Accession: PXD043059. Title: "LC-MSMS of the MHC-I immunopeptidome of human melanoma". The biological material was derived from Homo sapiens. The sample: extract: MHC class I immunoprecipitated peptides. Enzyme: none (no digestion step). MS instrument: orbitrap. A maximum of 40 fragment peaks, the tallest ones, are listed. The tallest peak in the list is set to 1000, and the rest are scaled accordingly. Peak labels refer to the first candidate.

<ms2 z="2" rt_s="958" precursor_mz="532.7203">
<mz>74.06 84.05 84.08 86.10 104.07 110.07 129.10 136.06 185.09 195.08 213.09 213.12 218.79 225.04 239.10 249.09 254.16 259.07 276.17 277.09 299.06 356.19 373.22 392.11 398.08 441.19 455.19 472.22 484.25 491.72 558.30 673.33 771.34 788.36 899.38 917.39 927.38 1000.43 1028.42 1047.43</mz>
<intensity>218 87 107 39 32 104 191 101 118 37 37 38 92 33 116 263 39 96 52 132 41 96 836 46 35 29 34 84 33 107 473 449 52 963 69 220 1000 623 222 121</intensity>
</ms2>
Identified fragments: [(276.17, "y2+"), (373.22, "y3+"), (558.30, "y5+"), (673.33, "y6+"), (788.36, "y7+"), (917.39, "y8+"), (277.09, "b2+"), (392.11, "b3+"), (356.19, "y3-NH3+"), (484.25, "y4-NH3+"), (771.34, "y7-NH3+"), (899.38, "y8-H2O+"), (213.09, "b2-CH4SO+"), (259.07, "b2-H2O+"), (249.09, "a2+"), (254.16, "PR internal"), (74.06, "immonium T"), (84.05, "immonium E-H2O")]
Possible sequences:
* M[+15.9949]EDDGQPRT	99%
Mods: oxidation on M1
Theoretical neutral mass: 1063.4240 Da
Share of listed intensity explained: 56%
Bond coverage: 6 of 8
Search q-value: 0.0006
From protein: Nucleolysin TIAR (TIAL1, Q01085)